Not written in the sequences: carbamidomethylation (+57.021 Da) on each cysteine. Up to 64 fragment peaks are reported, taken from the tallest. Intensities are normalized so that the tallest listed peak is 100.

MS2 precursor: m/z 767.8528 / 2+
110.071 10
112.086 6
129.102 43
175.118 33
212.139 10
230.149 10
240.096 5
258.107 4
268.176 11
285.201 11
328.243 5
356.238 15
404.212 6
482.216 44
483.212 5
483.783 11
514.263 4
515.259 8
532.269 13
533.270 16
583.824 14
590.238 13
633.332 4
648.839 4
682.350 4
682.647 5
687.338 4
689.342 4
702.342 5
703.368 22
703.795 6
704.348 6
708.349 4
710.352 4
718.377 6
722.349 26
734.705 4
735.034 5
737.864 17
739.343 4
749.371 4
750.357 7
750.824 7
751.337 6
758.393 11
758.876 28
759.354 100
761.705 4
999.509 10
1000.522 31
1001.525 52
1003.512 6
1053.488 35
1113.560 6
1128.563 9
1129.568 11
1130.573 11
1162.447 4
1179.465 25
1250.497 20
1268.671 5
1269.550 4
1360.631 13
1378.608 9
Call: KRAPPCNNDFCR
Conf.: 0.99
Other candidates: none in contention
PTMs: only the fixed ones
Elemental formula: C62H99N23O19S2
Calculated monoisotopic mass: 1533.6929 Da
Share of listed intensity explained: 27%
Labelled peaks:
y1	175.12
y3	482.22
y9	1179.47
y9(2+)	590.24
y10	1250.50
y11(2+)	703.80
b2	285.20
b3	356.24
b9	1053.49
y9-NH3	1162.45
b2-NH3	268.18
a3	328.24
R-NH3 immonium	112.09
y3 iso1	483.21

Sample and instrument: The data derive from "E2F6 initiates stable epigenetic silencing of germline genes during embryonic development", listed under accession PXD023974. Sample from Mus musculus. Experimental condition: strain: E14TG2a embryonic stem cells; material: nuclear extract; genotype: 3xHA-E2F6 expressing; treatment: anti-HA immunoprecipitation. Mass spectrometer used: Q Exactive Plus.